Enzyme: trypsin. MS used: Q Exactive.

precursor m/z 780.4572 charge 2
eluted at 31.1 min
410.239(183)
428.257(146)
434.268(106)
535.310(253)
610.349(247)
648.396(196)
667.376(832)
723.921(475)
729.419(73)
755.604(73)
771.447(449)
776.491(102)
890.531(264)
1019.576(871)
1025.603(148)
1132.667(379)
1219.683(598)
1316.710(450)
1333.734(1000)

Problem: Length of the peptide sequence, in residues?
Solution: 14 residues long.

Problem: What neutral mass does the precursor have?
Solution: It comes to 1558.900 Da, via (m/z − 1.00728) × 2.

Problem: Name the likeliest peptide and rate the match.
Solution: LLNSIENKITLSSK
Confidence: confident
Close rivals: nothing close

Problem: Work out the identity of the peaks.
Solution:
434.268: y4
535.310: y5
648.396: y6
776.491: y7
890.531: y8
1019.576: y9
1132.667: y10
1219.683: y11
610.349: y11^2+
1333.734: y12
667.376: y12^2+
723.921: y13^2+
428.257: b4
1025.603: b9
1316.710: y12-17
410.239: b4-18
771.447: prec-18^2+

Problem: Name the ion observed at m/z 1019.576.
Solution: Identity of m/z 1019.576: y9 - the last 9 residues (ENKITLSSK), charge 1+.

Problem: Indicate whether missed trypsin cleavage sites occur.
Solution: 1 in total, after K8.

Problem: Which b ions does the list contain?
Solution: b4 and b9.

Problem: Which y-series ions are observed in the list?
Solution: y4, y5, y6, y7, y8, y9, y10, y11, y12 and y13.